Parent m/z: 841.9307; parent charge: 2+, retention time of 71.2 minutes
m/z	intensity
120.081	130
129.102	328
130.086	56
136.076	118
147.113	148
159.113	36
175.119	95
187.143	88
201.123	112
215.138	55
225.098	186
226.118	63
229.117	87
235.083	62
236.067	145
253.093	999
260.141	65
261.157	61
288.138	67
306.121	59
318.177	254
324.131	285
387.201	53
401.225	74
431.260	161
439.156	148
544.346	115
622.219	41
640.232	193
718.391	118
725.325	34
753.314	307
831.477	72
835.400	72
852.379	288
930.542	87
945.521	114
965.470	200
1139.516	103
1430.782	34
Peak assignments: 129.10 is y1-H2O | 130.09 is y1-NH3 | 147.11 is y1 | 225.10 is a2 | 235.08 is b2-H2O | 253.09 is b2 | 261.16 is y2 | 318.18 is y3 | 401.23 is int(VIM(cam)) | 718.39 is y6 | 725.33 is a7 | 753.31 is b7 | 831.48 is y7 | 852.38 is b8 | 930.54 is y8 | 965.47 is b9 | 1430.78 is y13
What it could be:
1. DHTDANVVIM(cam)LVGNK, 0.70
2. anything else, 0.30
Neutral mass: 1681.847 Da

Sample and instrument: The sample under study is from Arabidopsis thaliana. Recorded for this sample: strain: Col-0; material: roots; treatment: naphthyl acetic acid; dose: 5 µM; time: 3 days after treatment (17 days growth); medium: 0.3x Murashige and Skoog, 1% sucrose, liquid; extract: anti-GFP co-immunoprecipitation of crosslinked microsomes. Proteins were cut into peptides with trypsin. Mass spectrometer: Q Exactive.